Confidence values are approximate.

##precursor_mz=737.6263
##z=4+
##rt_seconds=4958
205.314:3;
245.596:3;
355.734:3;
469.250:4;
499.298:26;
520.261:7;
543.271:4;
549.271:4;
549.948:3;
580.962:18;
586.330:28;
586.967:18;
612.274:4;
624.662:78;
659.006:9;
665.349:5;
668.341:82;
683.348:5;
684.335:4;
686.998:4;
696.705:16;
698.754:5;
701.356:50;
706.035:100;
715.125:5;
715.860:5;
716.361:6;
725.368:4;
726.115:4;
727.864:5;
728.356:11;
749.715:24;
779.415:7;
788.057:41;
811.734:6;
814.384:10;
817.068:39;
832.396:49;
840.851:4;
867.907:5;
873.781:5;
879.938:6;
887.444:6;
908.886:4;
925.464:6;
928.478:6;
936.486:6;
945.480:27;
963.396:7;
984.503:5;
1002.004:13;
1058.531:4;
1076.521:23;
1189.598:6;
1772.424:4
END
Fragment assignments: 499.298 y4; 586.330 y5; 701.356 y6; 832.396 y7; 945.480 y8; 1076.521 y9; 1189.598 y10; 779.415 y20+++; 873.781 y23+++; 612.274 b6; 715.860 b13++; 520.261 b14+++; 549.271 b15+++; 879.938 b16++; 586.967 b16+++; 936.486 b17++; 624.662 b17+++; 1002.004 b18++; 668.341 b18+++; 706.035 b19+++; 749.715 b20+++; 788.057 b21+++; 817.068 b22+++; 683.348 y6-H2O; 684.335 y6-NH3; 814.384 y7-H2O; 716.361 b13++ iso1
Potential peptides: {"GRDPGEVRPDITHQSLLMLMDSPLNR": "probable"}
Error: -1.5 ppm | Intensity explained: 81% | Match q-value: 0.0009 | Termini: one end was not made by the enzyme | Residues the ladder does not order: G1-D3, P4-E6, V7-H13, P23-R26

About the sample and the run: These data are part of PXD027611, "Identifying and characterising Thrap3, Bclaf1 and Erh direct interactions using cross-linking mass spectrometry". This sample is of Mus musculus origin. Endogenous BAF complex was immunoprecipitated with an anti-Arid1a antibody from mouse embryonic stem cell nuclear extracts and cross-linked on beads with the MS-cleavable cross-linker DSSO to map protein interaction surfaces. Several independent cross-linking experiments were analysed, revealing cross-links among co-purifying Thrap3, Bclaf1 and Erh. Conditions of this sample: strain: mouse embryonic stem cells; material: nuclear extract; treatment: DSSO cross-linking; extract: anti-ARID1A immunoprecipitation, high-pH reversed-phase fractionated. Protease for the digest: trypsin. Instrument: Orbitrap Fusion Lumos; fragmentation: CID.